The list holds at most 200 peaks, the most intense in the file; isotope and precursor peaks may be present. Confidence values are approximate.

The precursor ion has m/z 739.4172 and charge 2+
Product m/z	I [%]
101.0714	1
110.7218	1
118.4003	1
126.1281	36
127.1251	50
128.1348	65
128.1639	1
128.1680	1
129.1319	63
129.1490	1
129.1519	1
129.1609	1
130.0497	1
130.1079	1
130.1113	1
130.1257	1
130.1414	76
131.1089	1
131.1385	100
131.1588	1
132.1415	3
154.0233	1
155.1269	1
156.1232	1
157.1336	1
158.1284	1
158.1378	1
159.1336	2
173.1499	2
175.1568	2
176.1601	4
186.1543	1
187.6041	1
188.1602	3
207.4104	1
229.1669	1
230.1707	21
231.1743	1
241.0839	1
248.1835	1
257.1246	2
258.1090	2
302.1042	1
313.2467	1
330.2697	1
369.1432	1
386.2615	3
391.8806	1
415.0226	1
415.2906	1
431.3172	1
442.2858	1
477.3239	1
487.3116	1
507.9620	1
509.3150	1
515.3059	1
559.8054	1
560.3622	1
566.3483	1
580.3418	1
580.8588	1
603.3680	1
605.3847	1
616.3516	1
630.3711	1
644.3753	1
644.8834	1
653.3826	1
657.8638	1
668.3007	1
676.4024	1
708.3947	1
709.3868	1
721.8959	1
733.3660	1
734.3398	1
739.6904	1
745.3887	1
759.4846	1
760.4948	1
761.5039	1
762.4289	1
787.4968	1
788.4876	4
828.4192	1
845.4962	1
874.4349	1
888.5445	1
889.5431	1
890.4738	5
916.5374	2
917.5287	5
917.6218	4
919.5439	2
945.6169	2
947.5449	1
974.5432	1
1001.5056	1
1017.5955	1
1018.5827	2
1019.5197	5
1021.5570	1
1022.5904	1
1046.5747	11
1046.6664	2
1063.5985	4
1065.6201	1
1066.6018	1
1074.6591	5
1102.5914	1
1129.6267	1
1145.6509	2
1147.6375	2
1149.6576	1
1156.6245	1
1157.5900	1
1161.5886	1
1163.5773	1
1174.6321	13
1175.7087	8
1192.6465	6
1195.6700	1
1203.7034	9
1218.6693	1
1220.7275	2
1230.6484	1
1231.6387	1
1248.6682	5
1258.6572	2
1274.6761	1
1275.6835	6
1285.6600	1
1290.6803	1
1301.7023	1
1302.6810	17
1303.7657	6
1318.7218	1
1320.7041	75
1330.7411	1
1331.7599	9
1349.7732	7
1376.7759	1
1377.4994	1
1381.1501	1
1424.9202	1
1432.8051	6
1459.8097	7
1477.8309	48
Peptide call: TK[+229.1629]EK[+229.1629]EEQQ
Certainty: 90%
Modified residues: a TMT 6/10/11-plex tag on K2 and a TMT 6/10/11-plex tag on K4
Elemental formula: C57[13C]8H110N14[15N]2O22
Error: +0.6 ppm
Explained intensity: 68%
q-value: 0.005
From protein: NAD-dependent protein deacetylase sirtuin-2 (Sirt2, Q8VDQ8)
Residues: 382-389
Protein's organism: Mus musculus
Observed mass: 1476.820 Da
Residues whose order the peaks leave open: none
Ion assignments: 101.0714 -> immonium Q | 126.1281 -> reporter ion | 127.1251 -> reporter ion | 128.1348 -> reporter ion | 129.1319 -> reporter ion | 130.1414 -> reporter ion | 131.1385 -> reporter ion | 132.1415 -> reporter ion M+1 | 230.1707 -> tag ion | 231.1743 -> tag ion M+1 | 257.1246 -> y2-H2O | 258.1090 -> y2-NH3 | 431.3172 -> a2 | 442.2858 -> b2-NH3 | 560.3622 -> a3 | 657.8638 -> b7-NH3^2 | 890.4738 -> y5 | 917.6218 -> a4 | 945.6169 -> b4 | 1001.5056 -> y6-H2O | 1019.5197 -> y6 | 1046.6664 -> a5 | 1074.6591 -> b5 | 1175.7087 -> a6 | 1203.7034 -> b6 | 1303.7657 -> a7 | 1331.7599 -> b7 | 1376.7759 -> y7 | 1477.8309 -> parent

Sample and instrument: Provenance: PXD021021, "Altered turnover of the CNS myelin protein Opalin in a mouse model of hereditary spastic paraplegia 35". Sample from Mus musculus. Experimental condition: material: brain myelin; mixed conditions: wild type and FA2H knockout at 6, 13 and 17 months. Proteins were proteolysed with trypsin. Data were collected on LTQ Orbitrap Velos. Multiply charged fragments may be listed at their singly charged m/z, since the data were charge-deconvoluted.